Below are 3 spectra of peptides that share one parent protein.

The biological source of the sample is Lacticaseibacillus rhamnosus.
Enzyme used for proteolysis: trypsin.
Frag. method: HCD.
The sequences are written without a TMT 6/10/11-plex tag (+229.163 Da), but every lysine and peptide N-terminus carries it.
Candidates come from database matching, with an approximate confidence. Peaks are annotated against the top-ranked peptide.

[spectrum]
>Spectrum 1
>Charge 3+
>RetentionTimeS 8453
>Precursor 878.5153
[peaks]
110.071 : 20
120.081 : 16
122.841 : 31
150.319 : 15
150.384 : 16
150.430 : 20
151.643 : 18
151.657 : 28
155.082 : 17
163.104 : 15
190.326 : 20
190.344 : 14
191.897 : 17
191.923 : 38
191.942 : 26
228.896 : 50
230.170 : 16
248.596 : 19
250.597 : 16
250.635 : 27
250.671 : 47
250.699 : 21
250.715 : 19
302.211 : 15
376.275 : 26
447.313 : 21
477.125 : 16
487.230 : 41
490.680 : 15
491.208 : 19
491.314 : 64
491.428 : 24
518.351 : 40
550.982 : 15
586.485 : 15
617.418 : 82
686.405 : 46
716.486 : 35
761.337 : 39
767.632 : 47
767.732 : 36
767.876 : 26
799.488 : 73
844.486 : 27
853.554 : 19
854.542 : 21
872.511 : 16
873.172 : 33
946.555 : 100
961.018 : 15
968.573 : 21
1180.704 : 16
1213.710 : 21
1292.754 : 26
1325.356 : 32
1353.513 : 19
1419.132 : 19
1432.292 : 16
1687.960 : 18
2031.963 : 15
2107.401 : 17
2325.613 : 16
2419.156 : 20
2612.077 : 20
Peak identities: 376.275 [y1 +K], 447.313 [y2 +A], 518.351 [y3 +A], 617.418 [y4 +V], 716.486 [y5 +V], 968.573 [y7 +DH], 1292.754 [y11], 1687.960 [y15], 844.486 [y15^2+], 686.405 [b5], 799.488 [b6 +L], 946.555 [b7 +F], 1213.710 [b10 +PGI], 872.511 [p-18^3+], 110.071 [imm(H)], 120.081 [imm(F)], 230.170 [intact tag]
Best candidate: AINSALFPGIQGGPLDHVVAAK (prob. 99%)

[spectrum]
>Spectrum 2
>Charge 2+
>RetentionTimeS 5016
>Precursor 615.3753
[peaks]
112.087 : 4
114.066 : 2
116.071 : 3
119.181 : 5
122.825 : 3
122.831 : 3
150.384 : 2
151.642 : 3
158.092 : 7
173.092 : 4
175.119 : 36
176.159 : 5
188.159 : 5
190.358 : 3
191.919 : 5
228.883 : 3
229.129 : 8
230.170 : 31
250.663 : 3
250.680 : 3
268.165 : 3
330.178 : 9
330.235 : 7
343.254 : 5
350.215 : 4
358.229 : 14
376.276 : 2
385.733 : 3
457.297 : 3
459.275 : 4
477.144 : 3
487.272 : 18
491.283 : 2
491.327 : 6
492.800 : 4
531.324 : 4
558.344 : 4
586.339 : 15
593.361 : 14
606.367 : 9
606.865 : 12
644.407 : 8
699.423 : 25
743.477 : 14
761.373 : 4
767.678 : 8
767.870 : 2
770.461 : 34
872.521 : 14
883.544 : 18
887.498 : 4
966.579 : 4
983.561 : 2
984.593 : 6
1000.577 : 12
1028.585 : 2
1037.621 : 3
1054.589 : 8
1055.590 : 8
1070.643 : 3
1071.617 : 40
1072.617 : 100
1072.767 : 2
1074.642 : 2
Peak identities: 175.119 [y1 +R], 531.324 [y5], 644.407 [y6 +L], 743.477 [y7 +V], 872.521 [y8 +E], 358.229 [b1 +Q], 487.272 [b2 +E], 586.339 [b3 +V], 699.423 [b4 +L], 770.461 [b5 +A], 883.544 [b6 +L], 984.593 [b7 +T], 158.092 [y1-17], 229.129 [y2-17], 330.178 [y3-17], 966.579 [b7-18], 1037.621 [b8-18], 330.235 [a1], 459.275 [a2], 558.344 [a3], 606.367 [p-18^2+], 606.865 [p-17^2+], 173.092 [TA internal], 112.087 [imm(R-17)], 230.170 [intact tag]
Best candidate: QEVLALTAR (prob. 99%)

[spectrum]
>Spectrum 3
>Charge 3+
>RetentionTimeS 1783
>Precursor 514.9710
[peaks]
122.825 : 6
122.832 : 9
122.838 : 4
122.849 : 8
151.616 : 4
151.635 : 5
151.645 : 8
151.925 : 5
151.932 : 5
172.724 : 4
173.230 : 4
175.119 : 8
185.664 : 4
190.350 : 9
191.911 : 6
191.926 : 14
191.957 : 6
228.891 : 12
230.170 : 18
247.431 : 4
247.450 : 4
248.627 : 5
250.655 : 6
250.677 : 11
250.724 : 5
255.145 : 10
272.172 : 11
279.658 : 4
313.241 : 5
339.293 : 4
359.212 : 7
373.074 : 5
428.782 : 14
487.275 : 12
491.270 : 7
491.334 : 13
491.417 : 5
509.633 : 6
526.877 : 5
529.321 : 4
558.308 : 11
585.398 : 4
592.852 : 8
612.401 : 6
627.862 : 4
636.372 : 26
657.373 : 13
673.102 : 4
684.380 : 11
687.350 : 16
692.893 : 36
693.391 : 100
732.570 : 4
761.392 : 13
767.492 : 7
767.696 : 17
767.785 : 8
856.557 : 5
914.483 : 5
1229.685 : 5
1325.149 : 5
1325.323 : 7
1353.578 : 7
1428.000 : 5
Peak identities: 175.119 [y1 +R], 272.172 [y2 +P], 856.557 [y5 +QVK], 428.782 [y5^2+], 592.852 [y8^2+ +QAE], 359.212 [b1 +E], 487.275 [b2 +Q], 558.308 [b3 +A], 687.350 [b4 +E], 914.483 [b6 +QV], 636.372 [b7^2+ +K], 255.145 [y2-17], 612.401 [y3-17], 627.862 [b7-17^2+], 230.170 [intact tag]
Best candidate: EQAEQVKPR (prob. 99%)

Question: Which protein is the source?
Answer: Serine hydroxymethyltransferase (glyA, A0A171J9Q7).

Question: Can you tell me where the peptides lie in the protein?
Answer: EQAEQVKPR (156-164), AINSALFPGIQGGPLDHVVAAK (244-265), QEVLALTAR (398-406).

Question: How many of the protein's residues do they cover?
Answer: 40 of its 410 residues (10%).